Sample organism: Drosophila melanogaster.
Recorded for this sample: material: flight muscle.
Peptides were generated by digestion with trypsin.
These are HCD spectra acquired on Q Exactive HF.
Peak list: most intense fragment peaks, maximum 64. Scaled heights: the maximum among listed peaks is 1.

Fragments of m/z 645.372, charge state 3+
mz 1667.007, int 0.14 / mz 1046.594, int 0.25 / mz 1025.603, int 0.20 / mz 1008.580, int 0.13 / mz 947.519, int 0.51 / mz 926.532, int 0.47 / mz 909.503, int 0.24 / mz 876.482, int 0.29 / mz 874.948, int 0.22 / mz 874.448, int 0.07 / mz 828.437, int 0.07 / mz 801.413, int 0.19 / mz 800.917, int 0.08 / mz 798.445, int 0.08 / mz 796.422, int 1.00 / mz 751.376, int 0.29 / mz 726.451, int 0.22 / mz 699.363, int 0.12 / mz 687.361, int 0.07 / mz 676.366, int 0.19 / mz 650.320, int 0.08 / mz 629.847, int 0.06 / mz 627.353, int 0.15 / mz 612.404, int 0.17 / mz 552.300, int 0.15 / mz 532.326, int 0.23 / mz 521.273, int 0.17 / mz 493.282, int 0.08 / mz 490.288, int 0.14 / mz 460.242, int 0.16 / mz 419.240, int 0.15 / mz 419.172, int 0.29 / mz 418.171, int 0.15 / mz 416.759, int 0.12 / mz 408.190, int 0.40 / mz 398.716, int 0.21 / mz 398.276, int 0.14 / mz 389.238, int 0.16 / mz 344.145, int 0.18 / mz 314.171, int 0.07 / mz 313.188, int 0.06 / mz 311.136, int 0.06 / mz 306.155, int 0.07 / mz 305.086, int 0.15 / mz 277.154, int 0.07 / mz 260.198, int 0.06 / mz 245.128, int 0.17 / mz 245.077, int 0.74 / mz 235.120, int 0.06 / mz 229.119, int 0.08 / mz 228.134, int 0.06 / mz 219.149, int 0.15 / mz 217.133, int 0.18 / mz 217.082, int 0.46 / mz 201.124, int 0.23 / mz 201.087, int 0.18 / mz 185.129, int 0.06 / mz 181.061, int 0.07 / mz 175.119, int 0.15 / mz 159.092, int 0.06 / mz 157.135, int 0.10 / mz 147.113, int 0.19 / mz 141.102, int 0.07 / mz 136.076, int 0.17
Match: K(cam)LVTLNAEVIPFYLEK (0.65); alternatively (cam)-KLVTLNAEVIPFYLEK (0.10)
Same sequence; the site is what is uncertain.
Fragment assignments, taking the likeliest candidate:
imm. Y	136.076
b2-H2O(2+)	141.102
y1	147.113
y3	389.238
b3	398.276
y6(2+)	398.716
internal PFY	408.190
internal IPFY	521.273
y4	552.300
b5	612.404
internal PFYLE	650.320
y5	699.363
b6	726.451
y6	796.422
y7	909.503
b8	926.532
y8	1008.580
b9	1025.603